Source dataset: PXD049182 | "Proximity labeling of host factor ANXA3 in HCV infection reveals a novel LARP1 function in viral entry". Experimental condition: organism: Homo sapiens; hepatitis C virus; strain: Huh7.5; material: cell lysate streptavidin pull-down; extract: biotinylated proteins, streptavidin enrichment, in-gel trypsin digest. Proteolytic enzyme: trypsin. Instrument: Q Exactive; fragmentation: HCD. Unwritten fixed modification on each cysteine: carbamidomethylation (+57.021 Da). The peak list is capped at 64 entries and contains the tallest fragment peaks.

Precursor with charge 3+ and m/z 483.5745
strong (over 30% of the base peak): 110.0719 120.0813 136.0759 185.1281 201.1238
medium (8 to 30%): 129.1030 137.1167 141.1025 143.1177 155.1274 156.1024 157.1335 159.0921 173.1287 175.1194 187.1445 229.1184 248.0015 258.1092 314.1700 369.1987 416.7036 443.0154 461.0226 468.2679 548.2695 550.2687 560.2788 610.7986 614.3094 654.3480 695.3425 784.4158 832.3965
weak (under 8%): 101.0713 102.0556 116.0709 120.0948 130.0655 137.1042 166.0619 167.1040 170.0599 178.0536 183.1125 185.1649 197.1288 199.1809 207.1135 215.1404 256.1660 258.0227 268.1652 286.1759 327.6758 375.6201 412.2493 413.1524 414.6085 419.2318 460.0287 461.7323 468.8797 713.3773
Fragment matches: y1 at 185.1281, y3 at 419.2318, y4 at 548.2695, y5 at 695.3425, y6 at 832.3965, y6++ at 416.7036, y9++ at 560.2788, y10++ at 610.7986, b2 at 229.1184, a2 at 201.1238, IT-CO internal at 187.1445, IT-H2O internal at 197.1288, IT internal at 215.1404, imm. E at 102.0556, imm. H at 110.0719, imm. F at 120.0813, imm. Y at 136.0759
Interpretation: DITSSIHFEAYR(+10.01) (prob. 99%)
Modifications: a heavy SILAC label on R12 | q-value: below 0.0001 | Protein match: Septin-9 (SEPTIN9, Q9UHD8)